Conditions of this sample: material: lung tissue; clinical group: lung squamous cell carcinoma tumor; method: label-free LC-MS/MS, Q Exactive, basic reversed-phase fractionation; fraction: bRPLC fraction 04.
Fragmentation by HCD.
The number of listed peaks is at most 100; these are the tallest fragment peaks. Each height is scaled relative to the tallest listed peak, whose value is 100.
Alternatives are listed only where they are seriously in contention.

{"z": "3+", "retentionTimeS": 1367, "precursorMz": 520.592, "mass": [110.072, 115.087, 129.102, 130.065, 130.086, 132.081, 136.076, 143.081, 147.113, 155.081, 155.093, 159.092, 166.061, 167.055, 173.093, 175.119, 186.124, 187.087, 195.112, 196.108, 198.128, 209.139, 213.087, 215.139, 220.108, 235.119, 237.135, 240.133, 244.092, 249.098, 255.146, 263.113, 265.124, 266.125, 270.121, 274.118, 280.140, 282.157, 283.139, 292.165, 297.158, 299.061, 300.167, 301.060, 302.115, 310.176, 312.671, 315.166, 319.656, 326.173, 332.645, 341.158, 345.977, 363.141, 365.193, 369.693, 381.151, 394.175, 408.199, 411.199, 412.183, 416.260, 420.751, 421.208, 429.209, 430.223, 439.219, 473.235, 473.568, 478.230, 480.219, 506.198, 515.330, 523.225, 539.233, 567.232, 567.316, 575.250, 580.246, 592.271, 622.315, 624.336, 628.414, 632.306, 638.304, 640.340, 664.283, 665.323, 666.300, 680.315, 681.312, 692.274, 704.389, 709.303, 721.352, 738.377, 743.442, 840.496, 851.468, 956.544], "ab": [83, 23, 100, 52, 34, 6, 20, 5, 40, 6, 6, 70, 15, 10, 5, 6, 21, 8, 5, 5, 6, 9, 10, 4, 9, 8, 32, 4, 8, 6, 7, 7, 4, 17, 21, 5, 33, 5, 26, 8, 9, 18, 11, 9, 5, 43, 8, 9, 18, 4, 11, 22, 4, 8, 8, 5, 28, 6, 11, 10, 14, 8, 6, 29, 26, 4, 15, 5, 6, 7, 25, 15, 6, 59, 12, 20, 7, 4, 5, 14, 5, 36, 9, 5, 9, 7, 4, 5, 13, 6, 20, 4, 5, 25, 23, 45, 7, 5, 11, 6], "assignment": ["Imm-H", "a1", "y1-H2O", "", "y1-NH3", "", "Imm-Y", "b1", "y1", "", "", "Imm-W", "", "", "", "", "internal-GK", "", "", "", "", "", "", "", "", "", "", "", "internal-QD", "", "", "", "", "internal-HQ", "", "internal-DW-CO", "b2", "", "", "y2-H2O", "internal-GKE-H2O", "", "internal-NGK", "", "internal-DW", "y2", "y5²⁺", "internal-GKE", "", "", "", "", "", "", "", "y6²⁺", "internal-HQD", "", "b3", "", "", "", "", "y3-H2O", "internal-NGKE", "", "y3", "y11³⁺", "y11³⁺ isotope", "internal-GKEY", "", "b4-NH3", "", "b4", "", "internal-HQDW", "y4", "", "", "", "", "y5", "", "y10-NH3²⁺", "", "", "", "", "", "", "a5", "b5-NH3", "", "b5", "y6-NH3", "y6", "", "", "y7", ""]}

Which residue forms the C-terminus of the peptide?
K, lysine.

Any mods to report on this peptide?
Yes. To report: carbamylation on the N-terminus.

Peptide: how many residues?
12 residues in total.

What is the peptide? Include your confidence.
[+43.0058]-VHQDWLNGKEYK
P(correct): 0.99